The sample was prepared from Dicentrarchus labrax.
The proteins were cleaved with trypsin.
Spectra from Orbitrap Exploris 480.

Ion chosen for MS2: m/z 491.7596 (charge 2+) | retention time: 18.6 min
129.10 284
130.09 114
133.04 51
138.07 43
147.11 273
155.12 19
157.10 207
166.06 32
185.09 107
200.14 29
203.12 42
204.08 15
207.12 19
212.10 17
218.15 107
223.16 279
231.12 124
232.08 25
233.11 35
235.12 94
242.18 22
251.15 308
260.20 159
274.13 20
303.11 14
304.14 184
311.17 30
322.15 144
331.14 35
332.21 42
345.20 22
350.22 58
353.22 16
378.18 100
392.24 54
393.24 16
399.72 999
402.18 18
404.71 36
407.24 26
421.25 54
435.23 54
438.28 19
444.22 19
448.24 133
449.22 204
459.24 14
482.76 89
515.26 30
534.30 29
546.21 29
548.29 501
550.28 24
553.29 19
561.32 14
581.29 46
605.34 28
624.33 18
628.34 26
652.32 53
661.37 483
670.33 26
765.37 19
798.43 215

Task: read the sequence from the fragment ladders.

Precursor m/z 491.7596, charge 2+, neutral mass 981.505 Da.

y ladder, read from the C-terminal end, beginning with water plus a proton (19.018):
y1 147.11: +128.09 = K
y2 218.15: +71.04 = A
y3 378.18: +160.03 = C(+57.02)
y4 449.22: +71.04 = A
y5 548.29: +99.07 = V
y6 661.37: +113.08 = L/I
y7 798.43: +137.06 = H
What remains between the final y ion and the whole peptide (MH+)? 184.08 = possibly P + S

b ladder, read from the N-terminal end, beginning with a proton (1.007):
b2 185.09: +184.08 = possibly P + S
b3 322.15: +137.06 = H
b4 435.23: +113.08 = L/I
b5 534.30: +99.07 = V
b6 605.34: +71.04 = A
b7 765.37: +160.03 = C(+57.02)
Subtract the last b ion from the whole peptide (MH+, less water): 199.13 = possibly A + K

Sequence with mass gaps: <184.08>HLVAC[Carbamidomethyl]AK. Mass does not tell L from I, so L stands for either.

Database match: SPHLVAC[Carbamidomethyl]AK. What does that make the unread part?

184.08 = SP (calculated 184.085)
Total: 981.507 Da calculated, 981.505 Da from the precursor.

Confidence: 0.99
Peak identities:
129.10,y(1)-H2O
130.09,y(1)-NH3
133.04,immonium C(cam)
147.11,y(1)
157.10,a(2)
185.09,b(2)
200.14,y(2)-H2O
204.08,AC[Carbamidomethyl]-CO internal
207.12,PH-CO internal
218.15,y(2)
223.16,HL-CO internal
232.08,AC[Carbamidomethyl] internal
235.12,PH internal
251.15,HL internal
303.11,AC[Carbamidomethyl]A internal
304.14,b(3)-H2O
322.15,b(3)
331.14,VAC[Carbamidomethyl] internal
350.22,HLV internal
378.18,y(3)
399.72,y(7)^2
402.18,VAC[Carbamidomethyl]A internal
407.24,a(4)
421.25,HLVA internal
435.23,b(4)
444.22,LVAC[Carbamidomethyl] internal
448.24,y(8)^2
449.22,y(4)
482.76,precursor-H2O^2
534.30,b(5)
548.29,y(5)
605.34,b(6)
661.37,y(6)
765.37,b(7)
798.43,y(7)